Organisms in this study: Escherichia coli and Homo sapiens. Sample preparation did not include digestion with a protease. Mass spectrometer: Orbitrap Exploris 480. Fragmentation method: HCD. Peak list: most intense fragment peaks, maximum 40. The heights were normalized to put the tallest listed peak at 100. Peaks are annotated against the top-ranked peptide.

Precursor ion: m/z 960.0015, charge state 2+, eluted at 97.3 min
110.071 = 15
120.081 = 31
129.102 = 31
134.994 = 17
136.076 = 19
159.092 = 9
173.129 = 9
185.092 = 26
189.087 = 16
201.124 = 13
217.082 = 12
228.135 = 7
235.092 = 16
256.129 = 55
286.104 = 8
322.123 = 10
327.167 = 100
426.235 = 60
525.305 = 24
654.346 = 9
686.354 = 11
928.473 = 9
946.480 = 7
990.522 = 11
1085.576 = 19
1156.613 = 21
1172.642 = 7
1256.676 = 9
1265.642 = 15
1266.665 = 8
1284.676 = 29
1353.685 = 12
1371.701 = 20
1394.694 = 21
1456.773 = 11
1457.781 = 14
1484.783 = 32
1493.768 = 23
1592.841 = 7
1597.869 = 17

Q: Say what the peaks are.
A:
| m/z | ion |
|---|---|
| 235.092 | y(2) +TD |
| 322.123 | y(3) +S |
| 990.522 | y(9) |
| 1265.642 | y(11) +FQ |
| 1394.694 | y(12) +E |
| 1493.768 | y(13) +V |
| 1592.841 | y(14) +V |
| 185.092 | b(2) +[Acetyl]-AA |
| 256.129 | b(3) +A |
| 327.167 | b(4) +A |
| 426.235 | b(5) +V |
| 525.305 | b(6) +V |
| 654.346 | b(7) +E |
| 1085.576 | b(10) +FQR |
| 1156.613 | b(11) +A |
| 1284.676 | b(12) +Q |
| 1371.701 | b(13) +S |
| 686.354 | b(13)++ |
| 1484.783 | b(14) +L |
| 1597.869 | b(15) +L |
| 217.082 | y(2)-H2O |
| 1266.665 | b(12)-H2O |
| 1353.685 | b(13)-H2O |
| 228.135 | a(3) |
| 1256.676 | a(12) |
| 173.129 | SL-CO internal |
| 189.087 | ST internal |
| 201.124 | SL internal |
| 120.081 | immonium F |

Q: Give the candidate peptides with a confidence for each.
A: [Acetyl]-AAAAVVEFQRAQSLLSTD, confident, 99%

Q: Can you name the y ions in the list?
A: y2, y3, y9, y11, y12, y13 and y14.

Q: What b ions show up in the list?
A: b2, b3, b4, b5, b6, b7, b10, b11, b12, b13, b14 and b15.